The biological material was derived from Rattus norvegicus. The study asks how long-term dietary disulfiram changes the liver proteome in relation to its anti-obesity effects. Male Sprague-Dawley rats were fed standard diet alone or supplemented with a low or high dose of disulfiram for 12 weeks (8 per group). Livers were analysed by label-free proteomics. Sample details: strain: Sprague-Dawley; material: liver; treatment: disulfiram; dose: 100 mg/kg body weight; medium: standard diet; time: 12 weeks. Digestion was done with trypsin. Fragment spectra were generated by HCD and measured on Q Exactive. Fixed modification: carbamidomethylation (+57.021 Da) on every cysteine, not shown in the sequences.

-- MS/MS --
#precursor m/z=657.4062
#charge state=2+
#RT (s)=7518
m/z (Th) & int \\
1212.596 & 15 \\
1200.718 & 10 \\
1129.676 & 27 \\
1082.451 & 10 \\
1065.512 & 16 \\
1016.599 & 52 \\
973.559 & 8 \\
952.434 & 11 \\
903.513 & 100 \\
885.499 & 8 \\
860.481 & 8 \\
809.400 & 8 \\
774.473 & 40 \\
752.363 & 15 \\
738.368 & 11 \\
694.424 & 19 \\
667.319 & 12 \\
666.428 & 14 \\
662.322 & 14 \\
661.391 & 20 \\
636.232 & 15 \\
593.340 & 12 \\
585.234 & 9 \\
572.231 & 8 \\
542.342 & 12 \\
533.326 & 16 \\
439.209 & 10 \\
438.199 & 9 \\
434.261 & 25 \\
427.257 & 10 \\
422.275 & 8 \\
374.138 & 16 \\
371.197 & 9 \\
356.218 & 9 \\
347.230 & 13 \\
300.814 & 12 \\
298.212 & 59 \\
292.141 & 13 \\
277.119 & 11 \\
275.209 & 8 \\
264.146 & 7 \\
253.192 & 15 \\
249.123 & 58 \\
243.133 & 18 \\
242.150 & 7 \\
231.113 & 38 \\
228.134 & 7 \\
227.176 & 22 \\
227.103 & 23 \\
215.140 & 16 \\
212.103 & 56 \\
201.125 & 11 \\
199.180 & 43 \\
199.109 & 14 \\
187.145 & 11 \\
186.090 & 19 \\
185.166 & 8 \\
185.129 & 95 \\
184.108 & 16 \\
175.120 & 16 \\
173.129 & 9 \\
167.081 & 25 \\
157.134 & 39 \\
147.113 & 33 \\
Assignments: 147.113 (y1) | 347.230 (y3) | 434.261 (y4) | 533.326 (y5) | 661.391 (y6) | 774.473 (y7) | 903.513 (y8) | 1016.599 (y9) | 1129.676 (y10) | 1200.718 (y11) | 185.129 (b2) | 298.212 (b3) | 885.499 (y8-H2O) | 157.134 (a2) | 173.129 (internal-SI-CO) | 199.180 (internal-LI-CO) | 201.125 (internal-SI) | 215.140 (internal-IQ[Deamidated]-CO) | 227.176 (internal-LI) | 228.134 (internal-QV) | 242.150 (internal-LQ) | 243.133 (internal-IQ[Deamidated]) | 356.218 (internal-LIQ[Deamidated]) | 427.257 (internal-ALIQ[Deamidated])
Putative peptide: LALIQ[Deamidated]LQVSSIK
ID confidence: 99%
Molecular formula: C60H108N14O18
Calculated monoisotopic mass: 1312.7966 Da
Precursor error: +0.9 ppm
Intensity explained: 53%
Cleavages seen: 10 of 11
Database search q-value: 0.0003
Taxon: Rattus norvegicus
Precursor neutral mass: 1312.798 Da
Residues the ladder does not order: S10-I11